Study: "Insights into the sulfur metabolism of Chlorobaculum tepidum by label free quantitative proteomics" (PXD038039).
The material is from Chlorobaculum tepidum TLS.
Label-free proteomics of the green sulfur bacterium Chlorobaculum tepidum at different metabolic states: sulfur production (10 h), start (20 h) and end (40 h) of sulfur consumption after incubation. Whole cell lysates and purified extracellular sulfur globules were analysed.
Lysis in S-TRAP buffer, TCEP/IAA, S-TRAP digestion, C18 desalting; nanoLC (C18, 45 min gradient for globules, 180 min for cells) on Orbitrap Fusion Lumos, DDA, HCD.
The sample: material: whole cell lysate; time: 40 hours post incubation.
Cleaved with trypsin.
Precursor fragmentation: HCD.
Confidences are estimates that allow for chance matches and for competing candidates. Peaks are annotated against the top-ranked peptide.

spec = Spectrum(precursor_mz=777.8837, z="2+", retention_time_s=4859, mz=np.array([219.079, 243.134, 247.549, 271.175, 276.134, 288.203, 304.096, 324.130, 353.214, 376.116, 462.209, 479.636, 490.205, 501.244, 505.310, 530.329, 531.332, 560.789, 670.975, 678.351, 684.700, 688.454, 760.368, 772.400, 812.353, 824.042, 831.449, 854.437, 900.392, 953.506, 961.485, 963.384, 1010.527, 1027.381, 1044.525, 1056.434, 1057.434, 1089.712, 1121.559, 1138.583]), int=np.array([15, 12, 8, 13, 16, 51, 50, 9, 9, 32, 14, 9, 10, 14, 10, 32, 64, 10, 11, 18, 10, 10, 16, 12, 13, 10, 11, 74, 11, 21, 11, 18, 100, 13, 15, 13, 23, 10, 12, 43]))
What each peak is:
b3+	304.10
y4+	505.31
y10-H2O++	560.79
y7+	854.44
y8+	953.51
y9+	1010.53
y10-NH3+	1121.56
y10+	1138.58
Proposed peptides:
- DGMLQGVGYETTKR, probable, 90%
Mods: none | Chemical formula: C65H107N19O23S | Calculated mass: 1553.7508 Da | Share of listed intensity explained: 38% | Backbone bonds with an ion: 6 of 13 | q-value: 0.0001 | Protein: 1-(5-phosphoribosyl)-5-[(5-phosphoribosylamino)methylideneamino] imidazole-4-carboxamide isomerase (hisA, Q8KF55) | Organism: Chlorobaculum tepidum | Order not fixed by the main ion series: D1-M3, G8-E10, T11-R14